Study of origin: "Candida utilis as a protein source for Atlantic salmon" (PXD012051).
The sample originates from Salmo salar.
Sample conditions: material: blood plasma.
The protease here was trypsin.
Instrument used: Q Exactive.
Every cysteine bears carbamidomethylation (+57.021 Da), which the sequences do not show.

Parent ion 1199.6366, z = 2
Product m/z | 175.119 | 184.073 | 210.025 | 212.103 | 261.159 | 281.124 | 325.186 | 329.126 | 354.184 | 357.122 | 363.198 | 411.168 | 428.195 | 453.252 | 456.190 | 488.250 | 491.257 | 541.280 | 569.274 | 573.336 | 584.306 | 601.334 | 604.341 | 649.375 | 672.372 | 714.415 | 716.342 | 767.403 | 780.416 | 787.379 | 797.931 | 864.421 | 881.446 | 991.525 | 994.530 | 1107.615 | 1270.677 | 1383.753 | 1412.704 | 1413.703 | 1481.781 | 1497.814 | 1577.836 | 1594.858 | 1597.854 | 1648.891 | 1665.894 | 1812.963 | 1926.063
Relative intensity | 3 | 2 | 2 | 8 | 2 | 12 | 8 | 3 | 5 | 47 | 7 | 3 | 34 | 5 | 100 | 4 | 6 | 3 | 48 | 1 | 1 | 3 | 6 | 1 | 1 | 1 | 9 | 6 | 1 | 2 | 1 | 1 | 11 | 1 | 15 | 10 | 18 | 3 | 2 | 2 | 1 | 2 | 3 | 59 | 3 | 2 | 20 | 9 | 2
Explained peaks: 175.12 (y1+ +R) | 363.20 (y3+ +ST) | 491.26 (y4+ +Q) | 604.34 (y5+ +L) | 767.40 (y6+ +Y) | 881.45 (y7+ +N) | 994.53 (y8+ +L) | 1107.62 (y9+ +I) | 1270.68 (y10+ +Y) | 1383.75 (y11+ +I) | 1497.81 (y12+ +N) | 1594.86 (y13+ +P) | 797.93 (y13++) | 1665.89 (y14+ +A) | 1812.96 (y15+ +F) | 864.42 (y7-NH3+) | 1577.84 (y13-NH3+) | 357.12 (b3-NH3+) | 456.19 (b4-NH3+) | 569.27 (b5-NH3+) | 716.34 (b6-NH3+) | 787.38 (b7-NH3+) | 212.10 (internal-PN) | 261.16 (internal-LF) | 325.19 (internal-PNI) | 488.25 (internal-PNIY) | 601.33 (internal-PNIYI) | 714.42 (internal-PNIYIL)
Peptide matches:
1) QNMVLFAPNIYILNYLQSTR [secure, 99%]
Error: +3.0 ppm | Explained intensity: 82% | Cleavages seen: 14 of 19 | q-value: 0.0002 | Specificity: one end was not made by the enzyme | Order not fixed by the main ion series: Q1-L5, S18-T19